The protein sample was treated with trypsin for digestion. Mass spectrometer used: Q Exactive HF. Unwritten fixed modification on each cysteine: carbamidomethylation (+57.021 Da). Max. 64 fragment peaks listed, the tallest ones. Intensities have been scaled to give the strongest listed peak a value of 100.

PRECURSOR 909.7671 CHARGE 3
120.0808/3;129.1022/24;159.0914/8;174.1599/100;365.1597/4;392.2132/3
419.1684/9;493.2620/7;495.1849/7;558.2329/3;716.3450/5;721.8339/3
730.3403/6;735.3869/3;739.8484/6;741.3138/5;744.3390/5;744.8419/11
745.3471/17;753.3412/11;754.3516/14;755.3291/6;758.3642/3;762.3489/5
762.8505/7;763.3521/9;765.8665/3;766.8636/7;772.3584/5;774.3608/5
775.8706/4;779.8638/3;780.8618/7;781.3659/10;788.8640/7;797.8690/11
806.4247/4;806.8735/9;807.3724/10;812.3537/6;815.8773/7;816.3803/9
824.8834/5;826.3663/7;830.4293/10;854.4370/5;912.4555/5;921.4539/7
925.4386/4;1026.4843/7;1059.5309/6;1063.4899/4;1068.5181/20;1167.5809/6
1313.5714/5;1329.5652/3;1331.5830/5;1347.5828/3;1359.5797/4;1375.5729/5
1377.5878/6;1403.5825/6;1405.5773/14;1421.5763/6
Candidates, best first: {"M[+15.9949]GPGQALQLFDGSNQVFDAEITSASK": "very likely, 90%"}
Modifications: oxidation on M1 | Elemental formula: C117H183N31O42S | Calculated mass: 2726.2858 Da | Error: -2.3 ppm | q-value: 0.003 | Precursor neutral mass: 2726.279 Da | Stretches of unproven order: M1-A6, L7-L9, D11-Q15, E20-I21, S23-K26
Ions assigned: [(120.0808, "imm(F)"), (129.1022, "y1-H2O"), (392.2132, "y4"), (493.2620, "y5"), (558.2329, "b6"), (735.3869, "y7"), (781.3659, "b8-H2O"), (806.4247, "y8"), (826.3663, "y16-NH3²⁺"), (912.4555, "b9"), (921.4539, "y9"), (1059.5309, "b10"), (1068.5181, "y10"), (1167.5809, "y11")]